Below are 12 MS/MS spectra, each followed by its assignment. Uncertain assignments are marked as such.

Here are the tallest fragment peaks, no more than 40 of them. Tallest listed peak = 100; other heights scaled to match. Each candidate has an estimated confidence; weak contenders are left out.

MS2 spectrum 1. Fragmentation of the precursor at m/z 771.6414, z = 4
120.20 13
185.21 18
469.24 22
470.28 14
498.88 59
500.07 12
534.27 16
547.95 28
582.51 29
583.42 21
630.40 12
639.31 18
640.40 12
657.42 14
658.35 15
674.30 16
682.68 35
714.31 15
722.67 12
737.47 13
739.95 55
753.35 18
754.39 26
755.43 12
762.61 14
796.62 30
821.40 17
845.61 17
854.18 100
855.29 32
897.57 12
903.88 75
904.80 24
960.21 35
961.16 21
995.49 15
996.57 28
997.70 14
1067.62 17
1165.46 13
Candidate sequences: no reliable match

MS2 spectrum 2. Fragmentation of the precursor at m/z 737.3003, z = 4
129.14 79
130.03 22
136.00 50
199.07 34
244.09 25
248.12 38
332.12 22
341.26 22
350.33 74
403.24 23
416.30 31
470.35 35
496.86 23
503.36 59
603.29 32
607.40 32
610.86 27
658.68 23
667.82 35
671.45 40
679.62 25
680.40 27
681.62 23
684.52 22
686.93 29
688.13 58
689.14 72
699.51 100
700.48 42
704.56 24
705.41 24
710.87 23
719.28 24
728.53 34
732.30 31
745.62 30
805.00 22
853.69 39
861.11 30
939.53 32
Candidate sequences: no confident match

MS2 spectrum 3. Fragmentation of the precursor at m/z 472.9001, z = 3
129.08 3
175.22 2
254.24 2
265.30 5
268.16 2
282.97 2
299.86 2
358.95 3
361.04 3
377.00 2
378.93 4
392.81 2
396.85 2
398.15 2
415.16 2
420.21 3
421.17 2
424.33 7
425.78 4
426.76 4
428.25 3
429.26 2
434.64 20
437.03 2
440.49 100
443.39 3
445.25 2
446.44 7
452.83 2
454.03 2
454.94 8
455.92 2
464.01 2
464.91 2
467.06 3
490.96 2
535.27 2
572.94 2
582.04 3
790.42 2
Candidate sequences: {"RQLHGES[+79.9663]PTRR": "98%"}
Organism: Homo sapiens
Ion assignments:
175.22,y(1)
265.30,y(4)++
299.86,y(5)-H3PO4++
582.04,y(10)-H3PO4++
790.42,b(7)-H3PO4
572.94,b(10)-H3PO4++
129.08,a(1)
440.49,p-H3PO4+++
467.06,p-H2O+++

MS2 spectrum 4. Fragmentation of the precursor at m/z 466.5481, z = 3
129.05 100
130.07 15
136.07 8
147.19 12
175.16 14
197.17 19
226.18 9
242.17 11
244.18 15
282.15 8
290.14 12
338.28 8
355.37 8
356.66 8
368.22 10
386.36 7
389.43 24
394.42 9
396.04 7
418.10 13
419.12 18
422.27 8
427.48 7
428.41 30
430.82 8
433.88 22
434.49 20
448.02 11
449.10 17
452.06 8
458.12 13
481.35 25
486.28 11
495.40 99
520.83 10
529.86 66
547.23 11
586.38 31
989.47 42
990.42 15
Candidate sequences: {"KLPS[+79.9663]DTEKEDR": "90%", "KLPSDT[+79.9663]EKEDR": "10%"}
These differ only in where the modification sits.
Organism: Homo sapiens
Ion assignments (best match):
175.16,y(1)
290.14,y(2)
419.12,y(3)
547.23,y(4)
226.18,y(5)+++
389.43,y(6)++
386.36,y(9)+++
242.17,b(2)
586.38,y(10)-H3PO4++
481.35,y(8)-H3PO4++ or b(8)-H2O++
529.86,y(9)-H3PO4++ or y(8)++
433.88,p-H3PO4+++

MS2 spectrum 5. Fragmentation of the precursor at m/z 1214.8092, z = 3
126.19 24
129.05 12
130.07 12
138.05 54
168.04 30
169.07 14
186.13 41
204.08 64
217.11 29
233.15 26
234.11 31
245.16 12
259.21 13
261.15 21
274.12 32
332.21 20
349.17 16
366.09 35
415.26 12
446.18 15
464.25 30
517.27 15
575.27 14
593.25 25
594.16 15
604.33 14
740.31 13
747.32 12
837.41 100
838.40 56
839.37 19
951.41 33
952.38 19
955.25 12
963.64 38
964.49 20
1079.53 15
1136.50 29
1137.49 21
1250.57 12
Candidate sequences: no reliable match

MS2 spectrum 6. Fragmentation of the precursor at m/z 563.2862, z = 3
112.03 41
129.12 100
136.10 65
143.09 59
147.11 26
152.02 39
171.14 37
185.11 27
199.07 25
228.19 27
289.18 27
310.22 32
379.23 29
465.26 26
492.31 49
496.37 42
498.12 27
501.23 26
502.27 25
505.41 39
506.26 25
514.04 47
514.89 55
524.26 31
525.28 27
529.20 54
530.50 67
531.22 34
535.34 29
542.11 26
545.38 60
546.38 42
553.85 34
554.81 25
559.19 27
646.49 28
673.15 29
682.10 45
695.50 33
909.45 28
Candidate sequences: unidentified

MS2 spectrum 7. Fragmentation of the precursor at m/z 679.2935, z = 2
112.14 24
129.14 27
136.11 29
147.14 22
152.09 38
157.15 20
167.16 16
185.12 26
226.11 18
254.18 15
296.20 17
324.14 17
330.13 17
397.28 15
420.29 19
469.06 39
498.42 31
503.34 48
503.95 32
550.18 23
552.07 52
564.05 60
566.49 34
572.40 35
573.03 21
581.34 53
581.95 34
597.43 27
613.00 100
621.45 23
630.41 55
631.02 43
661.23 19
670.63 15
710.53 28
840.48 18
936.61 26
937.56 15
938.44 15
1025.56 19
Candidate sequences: {"SS[+79.9663]S[+79.9663]PELVTHLK": "65%", "S[+79.9663]SS[+79.9663]PELVTHLK": "30%"}
These differ only in where the modification sits.
Organism: Homo sapiens
Ion assignments (best match):
147.14,y(1)
397.28,y(3)
498.42,y(4)
597.43,y(5)
710.53,y(6)
420.29,y(7)++
936.61,y(8)
469.06,y(8)++
129.14,y(1)-H2O
503.34,y(9)-H3PO4++
157.15,b(2)-H3PO4
324.14,b(3)-H3PO4
550.18,b(5)-H3PO4
630.41,p-H3PO4++
670.63,p-H2O++
937.56,y(8) isotope

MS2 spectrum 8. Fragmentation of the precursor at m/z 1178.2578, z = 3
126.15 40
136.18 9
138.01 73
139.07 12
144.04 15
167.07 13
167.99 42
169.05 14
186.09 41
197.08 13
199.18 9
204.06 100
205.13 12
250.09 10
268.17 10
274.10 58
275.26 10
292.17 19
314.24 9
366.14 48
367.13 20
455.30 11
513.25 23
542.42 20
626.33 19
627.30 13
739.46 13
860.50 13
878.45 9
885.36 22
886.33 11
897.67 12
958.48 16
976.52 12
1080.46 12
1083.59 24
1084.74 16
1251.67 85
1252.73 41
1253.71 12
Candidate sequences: unassigned

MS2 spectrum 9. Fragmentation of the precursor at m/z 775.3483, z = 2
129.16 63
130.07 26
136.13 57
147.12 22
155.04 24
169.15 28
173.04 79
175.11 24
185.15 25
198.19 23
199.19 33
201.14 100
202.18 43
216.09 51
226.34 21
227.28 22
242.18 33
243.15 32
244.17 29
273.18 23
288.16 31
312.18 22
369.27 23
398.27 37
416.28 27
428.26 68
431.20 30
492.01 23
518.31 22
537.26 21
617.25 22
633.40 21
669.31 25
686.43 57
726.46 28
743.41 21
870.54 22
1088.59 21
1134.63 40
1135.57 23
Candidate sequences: none found

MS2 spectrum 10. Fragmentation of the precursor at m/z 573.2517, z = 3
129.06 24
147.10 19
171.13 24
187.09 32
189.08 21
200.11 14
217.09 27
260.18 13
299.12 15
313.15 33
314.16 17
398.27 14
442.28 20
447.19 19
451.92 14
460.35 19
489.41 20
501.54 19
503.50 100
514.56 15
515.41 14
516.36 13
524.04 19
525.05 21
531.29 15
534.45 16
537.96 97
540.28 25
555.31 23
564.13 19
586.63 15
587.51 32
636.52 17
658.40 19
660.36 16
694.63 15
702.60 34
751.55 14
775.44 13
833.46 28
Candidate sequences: {"TDDDVPS[+79.9663]LHSEPVAR": "98%"}
Organism: Homo sapiens
Ion assignments:
442.28,y(4)
658.40,y(6)
398.27,y(7)++
636.52,y(11)++
751.55,y(13)++
501.54,y(13)+++
217.09,b(2)
447.19,b(4)
489.41,y(9)-H3PO4++
702.60,y(13)-H3PO4++
189.08,a(2)
537.96,y(10)-H3PO4++ or y(9)++

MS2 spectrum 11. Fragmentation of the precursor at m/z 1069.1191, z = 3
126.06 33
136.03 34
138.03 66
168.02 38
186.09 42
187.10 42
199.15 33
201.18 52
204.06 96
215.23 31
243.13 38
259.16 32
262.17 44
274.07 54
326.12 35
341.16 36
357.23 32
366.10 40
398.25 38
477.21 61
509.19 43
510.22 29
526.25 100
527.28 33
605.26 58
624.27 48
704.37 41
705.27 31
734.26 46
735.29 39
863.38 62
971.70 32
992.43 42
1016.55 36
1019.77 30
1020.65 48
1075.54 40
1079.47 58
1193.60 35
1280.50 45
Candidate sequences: no peptide assigned

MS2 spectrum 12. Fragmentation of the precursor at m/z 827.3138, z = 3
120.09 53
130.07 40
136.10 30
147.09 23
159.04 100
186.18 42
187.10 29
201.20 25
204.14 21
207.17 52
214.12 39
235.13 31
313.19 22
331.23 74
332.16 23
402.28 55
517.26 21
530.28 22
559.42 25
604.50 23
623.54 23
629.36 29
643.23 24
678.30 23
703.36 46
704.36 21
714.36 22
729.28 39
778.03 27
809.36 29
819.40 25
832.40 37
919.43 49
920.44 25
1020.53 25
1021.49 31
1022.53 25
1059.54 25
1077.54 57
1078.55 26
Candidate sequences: {"SFFT[+79.9663]DGS[+79.9663]LDSWGTSEDADAPSK": "45%", "SFFT[+79.9663]DGSLDS[+79.9663]WGTSEDADAPSK": "25%", "SFFTDGS[+79.9663]LDS[+79.9663]WGTSEDADAPSK": "20%"}
These differ only in where the modification sits.
Organism: Homo sapiens
Ion assignments (best match):
147.09,y(1)
331.23,y(3)
402.28,y(4)
517.26,y(5)
703.36,y(7)
832.40,y(8)
919.43,y(9)
1020.53,y(10)
1077.54,y(11)
235.13,b(2)
678.30,b(5)
130.07,y(1)-NH3
313.19,y(3)-H2O
530.28,y(11)-H2O++
623.54,y(12)-H2O++
207.17,a(2)
120.09,imm. F
159.04,imm. W
704.36,y(7) isotope
920.44,y(9) isotope
1078.55,y(11) isotope

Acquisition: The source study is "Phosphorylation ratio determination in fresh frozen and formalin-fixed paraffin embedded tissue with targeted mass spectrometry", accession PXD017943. Source species: Homo sapiens. The experiment used Orbitrap Fusion Lumos as its mass spectrometer. MS2 resolution: low (0.5 m/z tolerance).